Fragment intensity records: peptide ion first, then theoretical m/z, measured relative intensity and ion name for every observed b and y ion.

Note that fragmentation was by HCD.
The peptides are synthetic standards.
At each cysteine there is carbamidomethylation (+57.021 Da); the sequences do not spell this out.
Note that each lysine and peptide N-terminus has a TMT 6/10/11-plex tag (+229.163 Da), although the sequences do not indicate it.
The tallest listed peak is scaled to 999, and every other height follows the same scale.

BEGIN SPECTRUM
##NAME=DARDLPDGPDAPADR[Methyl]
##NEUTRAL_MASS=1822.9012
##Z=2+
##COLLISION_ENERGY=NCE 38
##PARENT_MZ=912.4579
m/z        Int.       Annotation
189.135    789        y1
345.197    100        b1
472.251    100        y4
506.767    100        b7 2+
543.289    999        y5
572.335    40         b3
641.317    120        b10 2+
687.362    200        b4
740.363    430        y14 2+
800.446    30         b5
812.390    649        y8
818.394    60         b14 2+
1012.526   480        b7
1024.469   100        y10
1137.553   60         y11
1281.627   200        b10
1635.781   60         b14
END SPECTRUM

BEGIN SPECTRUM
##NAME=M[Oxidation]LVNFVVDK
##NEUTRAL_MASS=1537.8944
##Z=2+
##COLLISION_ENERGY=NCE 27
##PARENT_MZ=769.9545
m/z        Int.       Annotation
376.276    999        y1
377.206    200        b1
490.290    140        b2
491.303    190        y2
589.358    220        b3
590.371    210        y3
689.440    120        y4
703.401    170        b4
836.508    90         y5
850.469    80         b5
949.538    100        b6
950.551    250        y6
1048.606   80         b7
1049.619   120        y7
1162.703   80         y8
1163.633   280        b8
END SPECTRUM

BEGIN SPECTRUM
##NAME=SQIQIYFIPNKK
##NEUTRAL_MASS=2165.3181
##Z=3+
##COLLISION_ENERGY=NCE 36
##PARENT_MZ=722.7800
m/z        Int.       Annotation
317.202    113        b1
376.276    113        y1
445.261    226        b2
472.818    659        y4 2+
529.360    132        y5 2+
558.345    226        b3
602.895    75         y6 2+
684.426    113        y7 2+
686.403    490        b4
733.534    57         y2
740.968    38         y8 2+
799.488    509        b5
804.997    38         y9 2+
847.577    75         y3
861.540    38         y10 2+
896.032    38         b11 2+
944.629    999        y4
962.551    396        b6
1057.713   113        y5
1109.619   320        b7
1204.782   94         y6
1222.703   170        b8
1367.845   75         y7
1480.929   38         y8
END SPECTRUM

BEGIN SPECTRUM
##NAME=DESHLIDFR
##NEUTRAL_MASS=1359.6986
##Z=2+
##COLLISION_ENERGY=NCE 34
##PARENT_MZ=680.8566
m/z        Int.       Annotation
175.119    80         y1
322.187    999        y2
345.197    70         b1
349.669    100        b4 2+
406.211    60         b5 2+
437.214    20         y3
462.753    20         b6 2+
474.240    70         b2
520.267    90         b7 2+
550.298    10         y4
561.272    50         b3
593.801    10         b8 2+
663.382    20         y5
698.331    130        b4
800.441    20         y6
811.415    100        b5
887.473    30         y7
924.499    60         b6
1016.516   40         y8
1039.526   400        b7
1186.594   20         b8
END SPECTRUM

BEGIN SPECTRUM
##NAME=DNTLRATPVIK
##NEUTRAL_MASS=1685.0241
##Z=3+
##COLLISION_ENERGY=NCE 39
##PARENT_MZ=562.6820
m/z        Int.       Annotation
343.244    180        y4 2+
345.197    400        b1
376.276    999        y1
415.240    500        b5 2+
450.759    70         b6 2+
459.240    160        b2
489.360    789        y2
501.283    120        b7 2+
507.337    30         y7 2+
549.809    30         b8 2+
560.288    509        b3
588.428    210        y3
599.343    190        b9 2+
614.403    30         y9 2+
655.885    90         b10 2+
671.424    270        y10 2+
673.372    180        b4
685.481    609        y4
786.529    70         y5
829.473    10         b5
857.566    80         y6
1001.558   20         b7
1197.679   30         b9
END SPECTRUM